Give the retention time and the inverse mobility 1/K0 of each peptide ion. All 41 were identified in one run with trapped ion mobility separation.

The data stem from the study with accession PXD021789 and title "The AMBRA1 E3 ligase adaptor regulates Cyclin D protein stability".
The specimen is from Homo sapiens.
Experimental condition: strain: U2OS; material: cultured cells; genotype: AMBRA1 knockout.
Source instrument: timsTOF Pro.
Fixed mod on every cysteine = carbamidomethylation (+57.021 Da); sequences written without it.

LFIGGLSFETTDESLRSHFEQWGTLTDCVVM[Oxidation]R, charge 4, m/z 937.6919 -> 1/K0 1.123, RT 34.6 min
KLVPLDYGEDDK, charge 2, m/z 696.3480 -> 1/K0 1.005, RT 14.9 min
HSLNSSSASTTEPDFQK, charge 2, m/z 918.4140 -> 1/K0 1.109, RT 9.2 min
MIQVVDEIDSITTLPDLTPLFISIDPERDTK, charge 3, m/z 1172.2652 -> 1/K0 1.109, RT 42.5 min
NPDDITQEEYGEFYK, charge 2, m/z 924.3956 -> 1/K0 1.121, RT 20.2 min
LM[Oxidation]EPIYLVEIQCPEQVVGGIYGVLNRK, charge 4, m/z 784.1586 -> 1/K0 1.035, RT 37.5 min
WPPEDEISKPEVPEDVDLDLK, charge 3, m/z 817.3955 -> 1/K0 0.965, RT 25.2 min
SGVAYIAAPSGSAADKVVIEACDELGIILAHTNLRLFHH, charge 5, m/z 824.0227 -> 1/K0 1.036, RT 40.8 min
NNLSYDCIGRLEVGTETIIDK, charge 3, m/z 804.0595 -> 1/K0 0.953, RT 25.2 min
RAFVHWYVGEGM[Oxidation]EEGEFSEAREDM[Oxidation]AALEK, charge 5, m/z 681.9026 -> 1/K0 0.956, RT 20.7 min
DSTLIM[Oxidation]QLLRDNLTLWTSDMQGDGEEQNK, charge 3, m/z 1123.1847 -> 1/K0 1.091, RT 40.0 min
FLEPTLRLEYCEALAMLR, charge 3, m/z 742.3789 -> 1/K0 0.995, RT 34.0 min
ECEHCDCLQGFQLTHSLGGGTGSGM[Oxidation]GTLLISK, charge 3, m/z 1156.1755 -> 1/K0 1.119, RT 23.7 min
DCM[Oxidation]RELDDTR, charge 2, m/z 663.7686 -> 1/K0 0.957, RT 1.1 min
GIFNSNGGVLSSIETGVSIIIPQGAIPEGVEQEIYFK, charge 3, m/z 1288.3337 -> 1/K0 1.234, RT 42.8 min
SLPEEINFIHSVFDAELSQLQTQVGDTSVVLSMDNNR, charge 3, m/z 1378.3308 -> 1/K0 1.236, RT 45.3 min
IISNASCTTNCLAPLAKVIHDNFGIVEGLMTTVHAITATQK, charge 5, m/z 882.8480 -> 1/K0 1.116, RT 44.8 min
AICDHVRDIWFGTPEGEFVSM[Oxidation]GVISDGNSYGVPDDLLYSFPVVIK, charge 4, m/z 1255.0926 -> 1/K0 1.076, RT 39.1 min
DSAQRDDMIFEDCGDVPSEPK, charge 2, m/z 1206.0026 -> 1/K0 1.252, RT 18.8 min
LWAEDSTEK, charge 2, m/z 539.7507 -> 1/K0 0.865, RT 8.5 min
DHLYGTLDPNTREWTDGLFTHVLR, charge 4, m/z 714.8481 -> 1/K0 0.970, RT 28.6 min
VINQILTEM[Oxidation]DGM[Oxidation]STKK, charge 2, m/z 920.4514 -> 1/K0 1.149, RT 12.9 min
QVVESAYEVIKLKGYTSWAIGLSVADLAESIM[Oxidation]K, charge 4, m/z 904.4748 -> 1/K0 0.966, RT 38.9 min
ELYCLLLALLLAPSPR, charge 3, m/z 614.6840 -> 1/K0 0.921, RT 45.9 min
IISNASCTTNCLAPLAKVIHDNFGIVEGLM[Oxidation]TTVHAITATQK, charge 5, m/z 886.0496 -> 1/K0 1.124, RT 39.5 min
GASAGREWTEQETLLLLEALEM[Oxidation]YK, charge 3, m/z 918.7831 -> 1/K0 1.134, RT 37.9 min
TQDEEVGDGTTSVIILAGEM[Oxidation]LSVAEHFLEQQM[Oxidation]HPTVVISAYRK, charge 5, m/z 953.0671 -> 1/K0 1.110, RT 40.7 min
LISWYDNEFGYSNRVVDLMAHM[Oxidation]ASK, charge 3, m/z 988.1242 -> 1/K0 1.143, RT 29.1 min
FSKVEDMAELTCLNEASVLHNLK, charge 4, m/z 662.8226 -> 1/K0 0.913, RT 26.7 min
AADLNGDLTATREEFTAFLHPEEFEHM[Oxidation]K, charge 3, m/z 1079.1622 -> 1/K0 1.199, RT 29.6 min
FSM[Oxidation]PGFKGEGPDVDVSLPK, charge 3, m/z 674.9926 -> 1/K0 0.928, RT 20.9 min
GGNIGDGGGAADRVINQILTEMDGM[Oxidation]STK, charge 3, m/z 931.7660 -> 1/K0 1.024, RT 33.7 min
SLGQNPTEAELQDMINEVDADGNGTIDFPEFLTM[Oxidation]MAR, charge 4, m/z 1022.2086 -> 1/K0 1.170, RT 41.1 min
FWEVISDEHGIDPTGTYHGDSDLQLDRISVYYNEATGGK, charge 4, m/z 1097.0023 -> 1/K0 1.087, RT 29.4 min
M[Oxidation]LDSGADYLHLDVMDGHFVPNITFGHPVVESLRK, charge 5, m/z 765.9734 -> 1/K0 1.004, RT 30.4 min
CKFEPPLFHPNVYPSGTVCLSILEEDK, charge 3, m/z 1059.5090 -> 1/K0 1.119, RT 29.1 min
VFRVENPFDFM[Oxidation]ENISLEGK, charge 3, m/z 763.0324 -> 1/K0 0.926, RT 28.1 min
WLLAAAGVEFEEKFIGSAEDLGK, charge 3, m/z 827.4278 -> 1/K0 1.051, RT 38.0 min
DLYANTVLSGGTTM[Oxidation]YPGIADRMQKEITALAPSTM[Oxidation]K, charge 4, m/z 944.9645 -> 1/K0 1.103, RT 30.3 min
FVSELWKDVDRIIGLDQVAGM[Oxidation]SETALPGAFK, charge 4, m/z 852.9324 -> 1/K0 1.072, RT 37.8 min
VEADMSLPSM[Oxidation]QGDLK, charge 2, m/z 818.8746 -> 1/K0 1.062, RT 16.7 min